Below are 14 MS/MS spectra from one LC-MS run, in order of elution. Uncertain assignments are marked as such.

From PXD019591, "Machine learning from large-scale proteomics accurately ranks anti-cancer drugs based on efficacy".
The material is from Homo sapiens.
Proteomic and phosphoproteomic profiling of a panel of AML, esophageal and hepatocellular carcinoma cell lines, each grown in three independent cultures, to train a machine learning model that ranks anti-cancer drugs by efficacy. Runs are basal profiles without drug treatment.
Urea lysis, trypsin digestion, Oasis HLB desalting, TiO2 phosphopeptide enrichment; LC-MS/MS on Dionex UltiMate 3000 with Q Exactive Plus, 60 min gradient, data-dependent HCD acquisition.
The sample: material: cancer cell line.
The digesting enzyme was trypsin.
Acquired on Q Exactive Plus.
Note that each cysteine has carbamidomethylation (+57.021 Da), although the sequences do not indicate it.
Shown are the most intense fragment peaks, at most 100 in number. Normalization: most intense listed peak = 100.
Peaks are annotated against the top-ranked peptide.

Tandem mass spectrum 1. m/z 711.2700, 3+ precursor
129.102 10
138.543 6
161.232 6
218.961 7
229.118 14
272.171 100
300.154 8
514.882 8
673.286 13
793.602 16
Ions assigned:
- 272.171: y(2) +PR
- 229.118: b(2) +ID
- 300.154: b(3) +A
ID: IDASKNEEDEGHS(ph)NSS(ph)PR (0.20); alternatively IDASKNEEDEGHSNS(ph)S(ph)PR (0.15); alternatively IDAS(ph)KNEEDEGHSNSS(ph)PR (0.15)
Too few site-determining ions to place the modification firmly.

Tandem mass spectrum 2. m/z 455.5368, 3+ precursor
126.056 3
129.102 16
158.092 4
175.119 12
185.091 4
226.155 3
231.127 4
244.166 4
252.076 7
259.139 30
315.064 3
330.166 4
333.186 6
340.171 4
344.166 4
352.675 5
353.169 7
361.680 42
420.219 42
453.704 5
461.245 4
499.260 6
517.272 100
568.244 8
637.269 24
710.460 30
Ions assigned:
- 175.119: y(1) +R
- 333.186: y(3) +SA
- 420.219: y(4) +S
- 517.272: y(5) +P
- 259.139: y(5)++
- 568.244: b(6)
- 158.092: y(1)-NH3
- 499.260: y(5)-H2O
- 637.269: b(7)-H3PO4
- 185.091: int(PS)
ID: ATHGSNS(ph)LPSSAR (0.90); alternatively ATHGS(ph)NSLPSSAR (0.05)
Too few site-determining ions to place the modification firmly.
PTMs: phosphorylation on S7
Formula: C51H86N19O23P
Theoretical neutral mass: 1363.5882 Da
Mass error: +0.3 ppm

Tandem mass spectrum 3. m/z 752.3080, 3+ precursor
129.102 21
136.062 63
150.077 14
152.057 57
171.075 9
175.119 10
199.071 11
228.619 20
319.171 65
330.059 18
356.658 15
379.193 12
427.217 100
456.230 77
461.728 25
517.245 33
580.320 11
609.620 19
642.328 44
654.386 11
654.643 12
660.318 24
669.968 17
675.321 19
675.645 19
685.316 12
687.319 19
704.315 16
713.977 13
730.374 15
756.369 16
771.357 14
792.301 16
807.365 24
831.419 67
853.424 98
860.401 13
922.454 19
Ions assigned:
- 175.119: y(1) +R
- 319.171: y(3) +GS
- 456.230: y(4) +H
- 228.619: y(4)++
- 642.328: y(6) +SV
- 756.369: y(7) +N
- 853.424: y(8) +P
- 427.217: y(8)++
- 461.728: y(9)-H3PO4++
- 792.301: y(14)-NH3++
- 199.071: b(2)-H2O
ID: ESLSTHTS(ph)PSQS(ph)PNSVHGSR (0.25); alternatively ESLS(ph)THTSPSQS(ph)PNSVHGSR (0.25); alternatively ES(ph)LSTHTSPSQS(ph)PNSVHGSR (0.15); alternatively ESLST(ph)HTSPSQS(ph)PNSVHGSR (0.10)
Too few site-determining ions to place the modification firmly.

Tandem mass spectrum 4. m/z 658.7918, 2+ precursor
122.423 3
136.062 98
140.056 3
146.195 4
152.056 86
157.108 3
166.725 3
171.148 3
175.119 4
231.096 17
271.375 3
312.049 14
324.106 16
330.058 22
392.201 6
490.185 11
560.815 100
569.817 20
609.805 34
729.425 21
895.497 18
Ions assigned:
- 175.119: y(1) +R
- 729.425: y(7)
- 324.106: b(2) +RS(ph)
- 157.108: y(1)-H2O
- 895.497: y(9)-H3PO4
- 490.185: b(4)-H3PO4
- 609.805: parent-H3PO4++
ID: RS(ph)PS(ph)PLGTSVR (0.90)
PTMs: phosphorylation on S2 and phosphorylation on S4
Formula: C48H87N17O22P2
Theoretical neutral mass: 1315.5687 Da
Mass error: +0.3 ppm

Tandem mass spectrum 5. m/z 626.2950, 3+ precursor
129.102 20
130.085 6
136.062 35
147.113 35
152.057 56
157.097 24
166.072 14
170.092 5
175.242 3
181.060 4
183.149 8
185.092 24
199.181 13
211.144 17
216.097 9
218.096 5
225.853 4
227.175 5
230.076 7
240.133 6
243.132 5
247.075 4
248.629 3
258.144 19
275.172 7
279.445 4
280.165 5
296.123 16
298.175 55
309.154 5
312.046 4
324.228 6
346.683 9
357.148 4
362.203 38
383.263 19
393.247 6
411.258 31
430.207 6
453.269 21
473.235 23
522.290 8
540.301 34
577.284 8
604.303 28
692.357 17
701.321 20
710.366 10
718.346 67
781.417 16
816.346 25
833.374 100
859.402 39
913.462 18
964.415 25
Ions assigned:
- 147.113: y(1) +K
- 275.172: y(2) +Q
- 362.203: y(3) +S
- 604.303: y(5) +NQ
- 718.346: y(6) +N
- 833.374: y(7) +D
- 964.415: y(8) +M
- 185.092: b(2) +SP
- 298.175: b(3) +L
- 411.258: b(4) +I
- 540.301: b(5) +E
- 913.462: b(9)
- 129.102: y(1)-H2O
- 130.085: y(1)-NH3
- 258.144: y(2)-NH3
- 473.235: y(4)-NH3
- 701.321: y(6)-NH3
- 816.346: y(7)-NH3
- 280.165: b(3)-H2O
- 393.247: b(4)-H2O
- 522.290: b(5)-H2O
- 710.366: b(7)-H2O
- 157.097: a(2)
- 383.263: a(4)
- 183.149: int(PL-CO)
- 199.181: int(LI-CO)
- 211.144: int(PL)
- 216.097: int(QS)
- 227.175: int(LI)
- 230.076: int(DN)
- 243.132: int(IE)
- 247.075: int(MD)
- 324.228: int(PLI)
- 357.148: int(NNQ)
- 453.269: int(PLIE)
ID: SPLIESTANMDNNQSQK (0.99)
PTMs: none
Formula: C75H125N23O31S
Theoretical neutral mass: 1875.8633 Da
Mass error: -0.0 ppm

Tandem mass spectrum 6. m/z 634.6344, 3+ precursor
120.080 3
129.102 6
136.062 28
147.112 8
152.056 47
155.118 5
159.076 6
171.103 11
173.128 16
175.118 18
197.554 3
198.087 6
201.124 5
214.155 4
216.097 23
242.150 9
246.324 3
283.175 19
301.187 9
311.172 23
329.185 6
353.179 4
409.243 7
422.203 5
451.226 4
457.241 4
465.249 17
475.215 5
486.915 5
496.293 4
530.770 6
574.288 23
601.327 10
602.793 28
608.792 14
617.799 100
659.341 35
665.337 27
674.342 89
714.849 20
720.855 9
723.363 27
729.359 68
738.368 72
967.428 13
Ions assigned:
- 175.118: y(1) +R
- 216.097: b(3) +AGS
- 329.185: b(4) +L
- 457.241: b(5) +Q
- 465.249: y(9)-H3PO4++
- 530.770: y(10)-H3PO4++
- 574.288: y(11)-H3PO4++
- 617.799: y(12)-H3PO4++
- 674.342: y(13)-H3PO4++
- 738.368: y(14)-H3PO4++
- 198.087: b(3)-H2O
- 311.172: b(4)-H2O
- 301.187: a(4)
- 173.128: int(SL-CO)
- 201.124: int(SL)
- 214.155: int(LQ-CO)
- 242.150: int(LQ)
ID: AGSLQLSSMS(ph)AGNSSLRR (0.35); alternatively AGSLQLSSMSAGNSS(ph)LRR (0.25); alternatively AGSLQLSSMSAGNS(ph)SLRR (0.25)
Too few site-determining ions to place the modification firmly.

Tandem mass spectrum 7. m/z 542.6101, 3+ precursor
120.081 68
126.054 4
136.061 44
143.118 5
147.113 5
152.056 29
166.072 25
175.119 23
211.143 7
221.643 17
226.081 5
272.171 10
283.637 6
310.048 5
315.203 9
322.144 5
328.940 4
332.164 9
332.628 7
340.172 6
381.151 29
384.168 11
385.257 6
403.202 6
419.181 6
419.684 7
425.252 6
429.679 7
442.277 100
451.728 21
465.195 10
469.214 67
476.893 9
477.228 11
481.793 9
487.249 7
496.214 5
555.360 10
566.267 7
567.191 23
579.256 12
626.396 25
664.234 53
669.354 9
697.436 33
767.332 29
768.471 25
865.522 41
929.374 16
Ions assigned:
- 175.119: y(1) +R
- 442.277: y(4) +PLG
- 221.643: y(4)++
- 555.360: y(5) +L
- 626.396: y(6) +A
- 697.436: y(7) +A
- 768.471: y(8) +A
- 865.522: y(9) +P
- 481.793: y(10)++ +P
- 567.191: b(4)
- 664.234: b(5) +P
- 332.628: b(5)++
- 381.151: b(6)++ +P
- 429.679: b(7)++ +P
- 929.374: b(8) +A
- 465.195: b(8)++
- 425.252: y(4)-NH3
- 340.172: b(3)-H3PO4
- 469.214: b(4)-H3PO4
- 566.267: b(5)-H3PO4
- 283.637: b(5)-H3PO4++
- 332.164: b(6)-H3PO4++
- 451.728: b(9)-H3PO4++
- 487.249: b(10)-H3PO4++
- 211.143: int(LP)
ID: RNS(ph)EPPPAAALPLGR (0.99)
PTMs: phosphorylation on S3
Formula: C67H113N22O23P
Theoretical neutral mass: 1624.8087 Da
Mass error: -0.1 ppm

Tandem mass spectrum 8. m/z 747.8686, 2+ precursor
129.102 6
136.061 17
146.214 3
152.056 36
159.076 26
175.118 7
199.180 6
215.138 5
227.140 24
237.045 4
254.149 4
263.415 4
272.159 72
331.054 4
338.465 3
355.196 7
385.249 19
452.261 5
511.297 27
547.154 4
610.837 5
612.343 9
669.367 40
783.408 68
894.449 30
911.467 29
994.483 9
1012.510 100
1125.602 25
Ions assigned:
- 175.118: y(1) +R
- 159.076: b(2) +SA
- 272.159: b(3) +L
- 385.249: b(4) +L
- 511.297: y(5)-H3PO4
- 612.343: y(6)-H3PO4
- 669.367: y(7)-H3PO4
- 783.408: y(8)-H3PO4
- 911.467: y(9)-H3PO4
- 254.149: b(3)-H2O
- 1012.510: b(11)-H3PO4
- 1125.602: b(12)-H3PO4
- 215.138: int(LT)
ID: SALLTQNGTGS(ph)LPR (0.95)
PTMs: phosphorylation on S11
Formula: C59H104N19O24P
Theoretical neutral mass: 1493.7239 Da
Mass error: -0.9 ppm

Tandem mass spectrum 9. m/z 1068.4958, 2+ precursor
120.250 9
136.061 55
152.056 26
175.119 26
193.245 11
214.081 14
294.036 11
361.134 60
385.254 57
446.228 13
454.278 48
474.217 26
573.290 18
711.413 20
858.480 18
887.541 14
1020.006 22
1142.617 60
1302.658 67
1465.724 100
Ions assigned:
- 175.119: y(1) +R
- 385.254: y(3) +PL
- 361.134: b(4)
- 474.217: b(5) +I
- 573.290: b(6) +V
- 454.278: y(4)-H3PO4
- 711.413: y(6)-H3PO4
- 858.480: y(7)-H3PO4
- 1142.617: y(10)-H3PO4
- 1302.658: y(11)-H3PO4
- 1465.724: y(12)-H3PO4
- 214.081: b(3)-H2O
ID: SSGEIVYCGQVFEKS(ph)PLR (0.99)
PTMs: phosphorylation on S15
Formula: C90H143N24O32PS
Theoretical neutral mass: 2134.9759 Da
Mass error: +0.6 ppm

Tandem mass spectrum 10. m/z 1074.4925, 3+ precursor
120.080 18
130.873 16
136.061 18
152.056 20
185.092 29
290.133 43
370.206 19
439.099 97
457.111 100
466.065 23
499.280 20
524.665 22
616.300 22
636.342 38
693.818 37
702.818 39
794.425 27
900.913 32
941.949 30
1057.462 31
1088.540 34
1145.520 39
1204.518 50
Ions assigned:
- 1057.462: y(9)
- 1204.518: y(10) +F
- 499.280: b(5)
- 636.342: b(6) +H
- 1145.520: b(9) +CWY
- 702.818: b(12)++ +TGT
- 693.818: b(12)-H2O++
- 900.913: b(16)-NH3++
- 120.080: Imm-F
ID: KGDVVHCWYTGTLQDGTVFDTNIQTS(ph)AK (0.30); alternatively KGDVVHCWYTGTLQDGTVFDTNIQT(ph)SAK (0.20); alternatively KGDVVHCWYTGTLQDGTVFDT(ph)NIQTSAK (0.10)
Too few site-determining ions to place the modification firmly.

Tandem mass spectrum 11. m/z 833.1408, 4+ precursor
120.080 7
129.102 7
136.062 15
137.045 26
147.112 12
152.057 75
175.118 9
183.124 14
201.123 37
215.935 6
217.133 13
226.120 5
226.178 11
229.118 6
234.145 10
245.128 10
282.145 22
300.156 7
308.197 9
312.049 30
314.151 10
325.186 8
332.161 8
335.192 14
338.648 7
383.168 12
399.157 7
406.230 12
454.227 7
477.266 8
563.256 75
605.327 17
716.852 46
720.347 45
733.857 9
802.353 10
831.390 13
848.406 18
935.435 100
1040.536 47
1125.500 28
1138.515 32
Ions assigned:
- 147.112: y(1) +K
- 234.145: y(2) +S
- 335.192: y(3) +T
- 406.230: y(4) +A
- 477.266: y(5) +A
- 605.327: y(6) +Q
- 720.347: y(7) +D
- 848.406: y(8) +Q
- 935.435: y(9) +S
- 733.857: y(14)++
- 229.118: b(2) +EV
- 300.156: b(3) +A
- 129.102: y(1)-H2O
- 831.390: y(8)-NH3
- 282.145: b(3)-H2O
- 454.227: b(5)-H2O
- 201.123: a(2)
- 314.151: int(SPF-H2O)
- 332.161: int(SPF)
- 120.080: Imm-F
ID: EVAATEEDVTRLPS(ph)PTSPFSSLSQDQAATSK (0.40); alternatively EVAATEEDVTRLPSPTS(ph)PFSSLSQDQAATSK (0.30); alternatively EVAAT(ph)EEDVTRLPSPTSPFSSLSQDQAATSK (0.05); alternatively EVAATEEDVT(ph)RLPSPTSPFSSLSQDQAATSK (0.05)
Too few site-determining ions to place the modification firmly.

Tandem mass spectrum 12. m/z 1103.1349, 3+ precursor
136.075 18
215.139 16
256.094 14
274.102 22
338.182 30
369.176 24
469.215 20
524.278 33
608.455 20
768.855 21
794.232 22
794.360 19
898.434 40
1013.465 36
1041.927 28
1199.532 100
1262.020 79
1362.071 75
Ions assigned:
- 338.182: y(2) +YR
- 524.278: y(4) +SV
- 898.434: y(7) +CTL
- 1013.465: y(8) +D
- 1199.532: y(10) +GE
- 215.139: int(TI)
- 274.102: int(GDT)
- 136.075: Imm-Y
ID: VGDTITVAAWNHSAS(ph)MEEEGEDCTLSVYR (0.20); alternatively VGDTITVAAWNHS(ph)ASMEEEGEDCTLSVYR (0.15); alternatively VGDTIT(ph)VAAWNHSASMEEEGEDCTLSVYR (0.10); alternatively VGDT(ph)ITVAAWNHSASMEEEGEDCTLSVYR (0.10)
Too few site-determining ions to place the modification firmly.

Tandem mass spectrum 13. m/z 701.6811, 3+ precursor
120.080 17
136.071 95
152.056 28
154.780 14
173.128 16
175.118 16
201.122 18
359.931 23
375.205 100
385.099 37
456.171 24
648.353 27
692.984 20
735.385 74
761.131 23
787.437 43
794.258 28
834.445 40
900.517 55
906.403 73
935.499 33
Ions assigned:
- 175.118: y(1) +R
- 648.353: y(6)
- 735.385: y(7) +S
- 834.445: y(8) +V
- 935.499: y(9) +T
- 906.403: b(8)
ID: RLS(ph)PGSDIYVTVSSMALAR (0.55); alternatively RLSPGS(ph)DIYVTVSSMALAR (0.35)
Too few site-determining ions to place the modification firmly.

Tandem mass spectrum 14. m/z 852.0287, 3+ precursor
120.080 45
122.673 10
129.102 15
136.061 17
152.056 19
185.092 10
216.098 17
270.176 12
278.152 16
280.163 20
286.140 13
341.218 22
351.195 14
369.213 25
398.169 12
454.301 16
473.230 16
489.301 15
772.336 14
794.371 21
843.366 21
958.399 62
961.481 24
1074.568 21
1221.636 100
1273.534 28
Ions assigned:
- 278.152: y(2) +MK
- 772.336: y(6)
- 843.366: y(7) +A
- 958.399: y(8) +D
- 1273.534: y(11) +DSL
- 473.230: b(5)
- 129.102: y(1)-H2O
- 341.218: int(QVL)
- 120.080: Imm-F
ID: ASSQVLSES(ph)PSQDSLDAFMSEMK (0.65); alternatively ASSQVLS(ph)ESPSQDSLDAFMSEMK (0.10); alternatively ASSQVLSESPS(ph)QDSLDAFMSEMK (0.05)
Too few site-determining ions to place the modification firmly.